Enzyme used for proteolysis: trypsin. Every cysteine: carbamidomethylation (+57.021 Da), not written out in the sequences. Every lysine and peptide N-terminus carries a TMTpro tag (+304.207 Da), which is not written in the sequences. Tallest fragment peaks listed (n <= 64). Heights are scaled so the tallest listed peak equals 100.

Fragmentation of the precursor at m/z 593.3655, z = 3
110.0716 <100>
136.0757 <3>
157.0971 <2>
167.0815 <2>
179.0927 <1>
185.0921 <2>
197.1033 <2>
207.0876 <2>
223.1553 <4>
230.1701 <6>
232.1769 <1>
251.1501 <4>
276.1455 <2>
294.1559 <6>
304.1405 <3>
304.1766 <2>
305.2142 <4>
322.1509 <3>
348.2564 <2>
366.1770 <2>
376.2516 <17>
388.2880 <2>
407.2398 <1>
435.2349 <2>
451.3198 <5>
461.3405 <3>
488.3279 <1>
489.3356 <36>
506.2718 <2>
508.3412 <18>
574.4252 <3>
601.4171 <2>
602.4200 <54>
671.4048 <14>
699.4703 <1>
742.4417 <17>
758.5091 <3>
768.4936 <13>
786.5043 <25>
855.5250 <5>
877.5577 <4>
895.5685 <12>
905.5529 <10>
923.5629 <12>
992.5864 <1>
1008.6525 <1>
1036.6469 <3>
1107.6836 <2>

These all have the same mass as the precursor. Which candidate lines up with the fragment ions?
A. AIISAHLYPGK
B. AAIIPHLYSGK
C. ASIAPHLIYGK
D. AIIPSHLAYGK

Which one? D, AIIPSHLAYGK. The b and y ions that match come to 5 for A, 3 for B, 5 for C and 14 for D.

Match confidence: 0.99
Peaks accounted for: Imm-H = 110.07; b3 = 602.42; b2 = 489.34; b5 = 786.50; y2 = 508.34; y4 = 742.44; b1 = 376.25; y3 = 671.40; b5-18 = 768.49; a6 = 895.57; b6 = 923.56; b6-18 = 905.55; y1 = 451.32; y5 = 855.53; intact tag = 305.21; HL-28 internal = 223.16; HL internal = 251.15; b7 = 1036.65; PSH internal = 322.15; a3 = 574.43; a5 = 758.51; a2 = 461.34; PSH-18 internal = 304.14; Imm-Y = 136.08; a1 = 348.26; PS internal = 185.09; PS-18 internal = 167.08; PS-28 internal = 157.10; IPSH internal = 435.23; b8 = 1107.68; PSHLA internal = 506.27; y6 = 992.59; b4 = 699.47; a7 = 1008.65